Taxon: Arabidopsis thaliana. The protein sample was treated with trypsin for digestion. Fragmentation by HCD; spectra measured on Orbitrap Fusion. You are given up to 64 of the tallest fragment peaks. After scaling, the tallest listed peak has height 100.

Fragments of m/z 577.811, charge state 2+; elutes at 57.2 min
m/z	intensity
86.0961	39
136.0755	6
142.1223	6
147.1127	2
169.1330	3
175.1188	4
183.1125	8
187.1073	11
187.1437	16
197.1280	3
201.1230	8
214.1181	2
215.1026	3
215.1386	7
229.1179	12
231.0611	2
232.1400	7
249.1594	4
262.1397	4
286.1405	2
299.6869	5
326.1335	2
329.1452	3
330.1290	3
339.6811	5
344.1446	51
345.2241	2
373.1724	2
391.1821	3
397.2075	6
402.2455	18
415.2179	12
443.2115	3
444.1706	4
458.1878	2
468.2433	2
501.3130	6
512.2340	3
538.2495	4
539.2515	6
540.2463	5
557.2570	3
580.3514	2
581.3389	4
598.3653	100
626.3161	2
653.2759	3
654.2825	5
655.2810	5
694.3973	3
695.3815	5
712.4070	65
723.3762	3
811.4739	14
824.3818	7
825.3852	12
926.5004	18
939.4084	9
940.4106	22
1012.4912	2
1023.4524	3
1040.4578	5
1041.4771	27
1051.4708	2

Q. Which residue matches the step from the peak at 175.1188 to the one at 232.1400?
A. The spacing of 57.0212 matches glycine (G), whose residue mass is 57.0215.

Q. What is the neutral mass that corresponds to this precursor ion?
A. From (m/z − 1.00728) × 2 we get 1153.607 Da.

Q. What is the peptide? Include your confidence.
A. LDDVNPVGLGR, near certain, 99%

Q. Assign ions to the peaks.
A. 86.0961 = Imm-L/I, 169.1330 = int(PV-CO), 175.1188 = y1, 187.1073 = int(DV-CO), 197.1280 = int(PV), 201.1230 = a2, 214.1181 = int(VN), 215.1026 = int(DV), 229.1179 = b2, 231.0611 = int(DD), 232.1400 = y2, 299.6869 = y6(2+), 326.1335 = b3-H2O, 329.1452 = int(DVN), 330.1290 = int(DDV), 344.1446 = b3, 345.2241 = y3, 402.2455 = y4, 415.2179 = a4, 443.2115 = b4, 444.1706 = int(DDVN), 501.3130 = y5, 557.2570 = b5, 581.3389 = y6-NH3, 598.3653 = y6, 695.3815 = y7-NH3, 712.4070 = y7, 811.4739 = y8, 926.5004 = y9

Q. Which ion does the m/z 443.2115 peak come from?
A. m/z 443.2115 is identified as b4, representing the first 4 residues (LDDV), charge 1+.

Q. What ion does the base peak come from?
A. m/z 598.3653 is assigned as y6, that is, the last 6 residues (PVGLGR), charge 1+.

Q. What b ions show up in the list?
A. b2, b3, b4 and b5.

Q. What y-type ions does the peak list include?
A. y1, y2, y3, y4, y5, y6, y7, y8 and y9.